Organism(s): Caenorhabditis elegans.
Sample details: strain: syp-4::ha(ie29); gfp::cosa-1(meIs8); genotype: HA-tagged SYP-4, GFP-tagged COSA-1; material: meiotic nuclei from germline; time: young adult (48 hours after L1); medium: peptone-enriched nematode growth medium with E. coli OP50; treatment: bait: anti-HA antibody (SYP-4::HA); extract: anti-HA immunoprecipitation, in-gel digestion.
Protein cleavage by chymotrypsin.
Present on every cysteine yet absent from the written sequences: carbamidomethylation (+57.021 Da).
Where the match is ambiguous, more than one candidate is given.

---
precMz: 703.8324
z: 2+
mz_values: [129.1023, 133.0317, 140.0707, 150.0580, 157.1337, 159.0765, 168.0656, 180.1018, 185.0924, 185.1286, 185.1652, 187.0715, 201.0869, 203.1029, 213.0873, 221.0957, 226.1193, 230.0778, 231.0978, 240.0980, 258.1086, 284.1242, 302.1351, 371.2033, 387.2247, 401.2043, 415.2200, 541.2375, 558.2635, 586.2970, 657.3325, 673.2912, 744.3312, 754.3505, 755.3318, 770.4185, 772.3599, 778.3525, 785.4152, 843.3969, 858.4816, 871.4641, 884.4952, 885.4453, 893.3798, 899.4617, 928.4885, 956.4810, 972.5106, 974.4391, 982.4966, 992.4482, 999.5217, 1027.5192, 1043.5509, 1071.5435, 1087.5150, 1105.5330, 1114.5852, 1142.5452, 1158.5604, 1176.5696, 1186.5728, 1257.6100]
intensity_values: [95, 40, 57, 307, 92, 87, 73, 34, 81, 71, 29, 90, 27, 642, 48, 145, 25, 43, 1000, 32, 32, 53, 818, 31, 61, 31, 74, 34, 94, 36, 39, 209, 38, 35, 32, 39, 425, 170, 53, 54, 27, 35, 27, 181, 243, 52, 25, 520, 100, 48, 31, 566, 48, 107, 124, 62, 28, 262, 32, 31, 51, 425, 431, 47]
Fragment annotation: 150.0580 -> y1 +M, 221.0957 -> y2 +A, 778.3525 -> y7, 893.3798 -> y8 +D, 992.4482 -> y9 +V, 1105.5330 -> y10 +I, 1176.5696 -> y11 +A, 231.0978 -> b2 +TE, 302.1351 -> b3 +A, 415.2200 -> b4 +I, 785.4152 -> b7 +VDR, 899.4617 -> b8 +N, 1071.5435 -> b10 +TA, 1186.5728 -> b11 +D, 1257.6100 -> b12 +A, 974.4391 -> y9-H2O, 1087.5150 -> y10-H2O, 1158.5604 -> y11-H2O, 213.0873 -> b2-H2O, 284.1242 -> b3-H2O, 982.4966 -> b9-H2O, 203.1029 -> a2, 387.2247 -> a4, 871.4641 -> a8, 1043.5509 -> a10, 157.1337 -> internal AI-CO, 159.0765 -> internal AD-CO, 185.1286 -> internal AI, 187.0715 -> internal AD, 201.0869 -> internal EA, 258.1086 -> internal ADA, 371.2033 -> internal VDR
Leading candidate: TEAIVDRNTADAM
Confidence: 99%
Elemental formula: C56H95N17O23S | Calculated mass: 1405.6507 Da | Error: -0.4 ppm | Intensity explained: 70% | Cleavages seen: 10 of 12 | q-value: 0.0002 | From protein: ATPase family AAA domain-containing protein 3 (atad-3, Q20748) | Specificity: one end was not made by the enzyme | Residues the ladder does not order: T1-E2, T9-A10